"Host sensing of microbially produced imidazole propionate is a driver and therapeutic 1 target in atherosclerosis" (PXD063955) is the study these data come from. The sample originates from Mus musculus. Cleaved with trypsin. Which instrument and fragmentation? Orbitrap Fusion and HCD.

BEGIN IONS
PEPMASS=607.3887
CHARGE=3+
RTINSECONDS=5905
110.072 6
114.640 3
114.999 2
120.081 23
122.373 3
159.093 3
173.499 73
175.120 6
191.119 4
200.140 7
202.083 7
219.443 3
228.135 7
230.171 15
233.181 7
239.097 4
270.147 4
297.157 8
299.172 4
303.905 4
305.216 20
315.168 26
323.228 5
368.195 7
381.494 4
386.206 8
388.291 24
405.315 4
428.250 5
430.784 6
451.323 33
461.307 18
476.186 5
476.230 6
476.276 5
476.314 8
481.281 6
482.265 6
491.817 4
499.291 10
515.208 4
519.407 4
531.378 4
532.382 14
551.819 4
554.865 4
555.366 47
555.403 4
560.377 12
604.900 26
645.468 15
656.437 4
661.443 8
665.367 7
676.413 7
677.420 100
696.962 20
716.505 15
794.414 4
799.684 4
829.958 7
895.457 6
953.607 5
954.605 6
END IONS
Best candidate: LSNLALVK(+304.21)PEK(+304.21)
Chance of being right: 0.99
Molecular formula: C71[13C]14H148N16[15N]4O22; Mass error: +0.8 ppm; Matched intensity: 53%; Bond coverage: 7 of 10; Measured neutral mass: 1819.144 Da; Residues the ladder does not order: L1-N3, P9-E10
Fragment ions:
451.323,y1
677.420,y3
555.366,y4++
604.900,y5++
661.443,y6++
696.962,y7++
315.168,b3
428.250,b4
499.291,b5
297.157,b3-H2O
481.281,b5-H2O
482.265,b5-NH3
200.140,internal-NL-CO
202.083,internal-SN
228.135,internal-NL
299.172,internal-NLA
386.206,internal-SNLA
532.382,internal-VK(+304.21)
645.468,internal-LVK(+304.21)
716.505,internal-ALVK(+304.21)
305.216,intact tag